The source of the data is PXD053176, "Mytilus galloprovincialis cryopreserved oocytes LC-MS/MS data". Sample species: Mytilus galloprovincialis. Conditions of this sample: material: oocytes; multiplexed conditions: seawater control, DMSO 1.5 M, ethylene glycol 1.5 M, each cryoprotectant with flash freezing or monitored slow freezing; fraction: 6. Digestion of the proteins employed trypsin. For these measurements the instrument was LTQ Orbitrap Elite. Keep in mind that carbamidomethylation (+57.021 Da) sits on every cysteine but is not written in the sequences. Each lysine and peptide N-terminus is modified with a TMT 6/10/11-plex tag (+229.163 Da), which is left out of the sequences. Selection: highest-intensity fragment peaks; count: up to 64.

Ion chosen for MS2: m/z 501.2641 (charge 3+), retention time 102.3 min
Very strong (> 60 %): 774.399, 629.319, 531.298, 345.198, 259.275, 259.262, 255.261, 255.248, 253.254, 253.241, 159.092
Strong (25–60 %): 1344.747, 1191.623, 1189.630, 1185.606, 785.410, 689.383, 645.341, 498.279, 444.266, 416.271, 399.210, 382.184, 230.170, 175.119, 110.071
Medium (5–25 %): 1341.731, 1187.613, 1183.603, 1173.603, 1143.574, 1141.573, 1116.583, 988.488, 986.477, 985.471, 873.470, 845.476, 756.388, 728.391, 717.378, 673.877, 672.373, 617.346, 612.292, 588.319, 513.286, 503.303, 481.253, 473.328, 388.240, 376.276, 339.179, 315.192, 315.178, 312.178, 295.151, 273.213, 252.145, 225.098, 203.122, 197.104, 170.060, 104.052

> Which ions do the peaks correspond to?
104.052 immonium M | 110.071 immonium H | 159.092 immonium W | 175.119 y1 | 197.104 int SH-CO | 225.098 int SH | 230.170 intact tag | 295.151 y2-NH3 | 312.178 y2 | 345.198 b1 | 382.184 y3-NH3 | 399.210 y3 | 416.271 a2 | 444.266 b2 | 481.253 y4-NH3 | 498.279 y4 | 503.303 a3 | 513.286 b3-H2O | 531.298 b3 | 612.292 y5-NH3 | 629.319 y5 | 689.383 a4 | 717.378 b4 | 728.391 y6 | 756.388 b5-H2O | 774.399 b5 | 785.410 y7 | 845.476 a6 | 873.470 b6

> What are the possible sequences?
DVSWGVMVSHR, very high, 99%

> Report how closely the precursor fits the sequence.
The error is -0.4 ppm relative to the theoretical m/z of 501.2643.

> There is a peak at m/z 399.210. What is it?
That peak, m/z 399.210, is y3: the last 3 residues (SHR), charge 1+.

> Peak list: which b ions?
b1, b2, b3, b4, b5 and b6.

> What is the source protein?
Enolase (MGAL_10B060766, A0A8B6C2P9), residues 363 to 373 (not unique: other genes encoding it, 1).